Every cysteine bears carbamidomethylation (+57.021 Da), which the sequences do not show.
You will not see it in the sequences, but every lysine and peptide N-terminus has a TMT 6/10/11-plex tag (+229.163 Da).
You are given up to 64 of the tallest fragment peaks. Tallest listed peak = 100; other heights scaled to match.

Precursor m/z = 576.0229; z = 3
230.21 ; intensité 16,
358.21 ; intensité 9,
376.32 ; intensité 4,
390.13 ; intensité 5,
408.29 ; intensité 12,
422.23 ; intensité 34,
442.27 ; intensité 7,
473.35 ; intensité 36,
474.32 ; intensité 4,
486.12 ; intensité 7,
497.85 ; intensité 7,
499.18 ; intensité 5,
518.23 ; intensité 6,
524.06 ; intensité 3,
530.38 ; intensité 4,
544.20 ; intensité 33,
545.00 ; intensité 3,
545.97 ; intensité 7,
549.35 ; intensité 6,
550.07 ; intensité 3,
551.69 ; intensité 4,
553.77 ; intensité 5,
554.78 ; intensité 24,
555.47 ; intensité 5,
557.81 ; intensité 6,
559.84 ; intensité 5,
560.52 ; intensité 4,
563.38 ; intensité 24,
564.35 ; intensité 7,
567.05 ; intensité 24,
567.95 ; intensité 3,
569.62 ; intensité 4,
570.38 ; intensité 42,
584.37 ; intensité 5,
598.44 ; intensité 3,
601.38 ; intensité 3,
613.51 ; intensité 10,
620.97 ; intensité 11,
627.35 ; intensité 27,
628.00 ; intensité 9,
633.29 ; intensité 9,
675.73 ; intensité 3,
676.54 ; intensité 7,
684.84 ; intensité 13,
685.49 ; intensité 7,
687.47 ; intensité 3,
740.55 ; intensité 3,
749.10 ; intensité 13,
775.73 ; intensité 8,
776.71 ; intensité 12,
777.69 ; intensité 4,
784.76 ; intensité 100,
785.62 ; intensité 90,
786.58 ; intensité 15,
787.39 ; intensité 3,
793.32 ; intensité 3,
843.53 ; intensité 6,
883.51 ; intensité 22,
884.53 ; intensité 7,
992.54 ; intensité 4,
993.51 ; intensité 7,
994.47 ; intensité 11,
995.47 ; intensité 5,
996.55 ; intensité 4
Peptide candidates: {"QQKPGQQPK": "99%"}
Modified residues: only the fixed ones
Calculated monoisotopic mass: 1725.0506 Da
Matched intensity: 35%
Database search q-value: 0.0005
Observed mass: 1725.047 Da
Termini: one end was not made by the enzyme
Order not fixed by the main ion series: P4-Q6
Fragment matches:
b1+ 358.21
y1+ 376.32
b3++ 422.23
y6++ 442.27
y2+ 473.35
y2+ M+1 474.32
b6-H2O++ or b6-NH3++ 554.78
b6++ 563.38
precursor-H2O+++ 570.38
y3-NH3+ 584.37
y3+ 601.38
y7++ 620.97
b7++ 627.35
y8++ 684.84
b3+ 843.53
y6+ 883.51
y6+ M+1 884.53

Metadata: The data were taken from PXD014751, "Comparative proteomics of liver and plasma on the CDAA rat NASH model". Source species: Rattus norvegicus. Experimental condition: strain: Han Wistar (RjHan:WI); time: 12 weeks on diet; diet: CDAA and CSAA animals mixed in one TMT plex. Cleaved with trypsin. MS/MS on Orbitrap Fusion Lumos, fragmentation by CID. MS2 resolution: low (0.5 m/z tolerance).